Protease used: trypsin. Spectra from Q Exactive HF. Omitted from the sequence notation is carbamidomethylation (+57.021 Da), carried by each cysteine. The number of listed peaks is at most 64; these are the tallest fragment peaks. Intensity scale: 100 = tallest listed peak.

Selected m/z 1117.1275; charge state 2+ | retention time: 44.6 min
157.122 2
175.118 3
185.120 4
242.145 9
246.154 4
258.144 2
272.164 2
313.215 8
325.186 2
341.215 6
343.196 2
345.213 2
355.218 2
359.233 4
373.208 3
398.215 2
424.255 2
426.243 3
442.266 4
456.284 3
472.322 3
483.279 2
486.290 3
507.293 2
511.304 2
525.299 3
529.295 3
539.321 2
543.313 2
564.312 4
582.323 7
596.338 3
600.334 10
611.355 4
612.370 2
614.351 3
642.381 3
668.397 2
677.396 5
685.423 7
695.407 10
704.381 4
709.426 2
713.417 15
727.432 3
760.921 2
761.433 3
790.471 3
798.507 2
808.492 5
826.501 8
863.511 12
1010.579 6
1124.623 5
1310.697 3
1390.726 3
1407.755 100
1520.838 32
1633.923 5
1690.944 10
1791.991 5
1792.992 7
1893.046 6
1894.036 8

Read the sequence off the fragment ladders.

Precursor (2+) at m/z 1117.1275: neutral mass 2232.240 Da.

y ions in order from the C-terminus, measured from water plus a proton (19.018):
y1 175.118: +156.100 = R
y2 246.154: +71.036 = A
y4 472.322: +226.168 = possibly L/I + L/I
y? 863.511: +391.189 = an open gap
y? 1010.579: +147.068 = F
y? 1124.623: +114.044 = N
y? 1310.697: +186.074 = W
y? 1407.755: +97.058 = P
y? 1520.838: +113.083 = L/I
y? 1633.923: +113.085 = L/I
y? 1690.944: +57.021 = G
y? 1791.991: +101.047 = T
y? 1893.046: +101.055 = T
Gap from the last y ion to MH+: 340.20 = an open gap

b ions: N-terminus first, starting mass one proton (1.007):
b? 341.215: +340.208 = an open gap
b? 442.266: +101.051 = T
b? 543.313: +101.047 = T
b? 600.334: +57.021 = G
b? 713.417: +113.083 = L/I
b? 826.501: +113.084 = L/I

Together the steps give [gap 340.208]TTGLLPWNF[gap 391.189][gap 226.168]AR, with each open stretch written as its mass. Leu and Ile weigh the same, so both are written L.

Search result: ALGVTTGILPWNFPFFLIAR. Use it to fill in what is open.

ALGV accounts for the 340.208 gap (calc. 340.211).
PFF accounts for the 391.189 gap (calc. 391.190).
LI accounts for the 226.168 gap (calc. 226.168).
Calculated mass 2232.246 Da; observed 2232.240 Da.

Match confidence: almost certain
Identified fragments: y1 (175.118); y2 (246.154); int. GVT (258.144); b4 (341.215); int. TTGI (373.208); b5-H2O (424.255); b5 (442.266); y4 (472.322); b6-H2O (525.299); b6 (543.313); b7-H2O (582.323); b7 (600.334); a8 (685.423); b8-H2O (695.407); y11++ (704.381); b8 (713.417); y12++ (760.921); a9 (798.507); b9-H2O (808.492); b9 (826.501); y7 (863.511); y8 (1010.579); y9 (1124.623); y10 (1310.697); y11-NH3 (1390.726); y11 (1407.755); y12 (1520.838); y13 (1633.923); y14 (1690.944); y15 (1791.991); y15 M+1 (1792.992); y16 (1893.046); y16 M+1 (1894.036)